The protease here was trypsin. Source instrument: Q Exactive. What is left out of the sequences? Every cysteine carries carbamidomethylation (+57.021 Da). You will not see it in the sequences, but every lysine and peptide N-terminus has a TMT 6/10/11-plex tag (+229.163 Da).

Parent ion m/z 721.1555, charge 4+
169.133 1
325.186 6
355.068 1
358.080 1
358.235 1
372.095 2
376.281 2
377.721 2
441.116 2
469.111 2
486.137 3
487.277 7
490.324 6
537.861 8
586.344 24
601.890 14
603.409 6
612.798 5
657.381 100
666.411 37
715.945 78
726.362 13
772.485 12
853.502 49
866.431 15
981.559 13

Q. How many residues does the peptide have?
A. Length: 18 residues.

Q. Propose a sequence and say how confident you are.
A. QEVAPVQY(+79.97)NIVEQNKLNK - very high, 99%

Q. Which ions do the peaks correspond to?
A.
m/z 358.080: internal-Y(+79.97)N
m/z 358.235: b(1)
m/z 376.281: y(1)
m/z 487.277: b(2)
m/z 490.324: y(2)
m/z 537.861: y(5)++
m/z 586.344: b(3)
m/z 601.890: y(6)++
m/z 603.409: y(3)
m/z 657.381: b(4)
m/z 666.411: y(7)++
m/z 715.945: y(8)++
m/z 772.485: y(9)++
m/z 853.502: b(6)
m/z 981.559: b(7)

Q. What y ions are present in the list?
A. y1, y2, y3, y5, y6, y7, y8 and y9.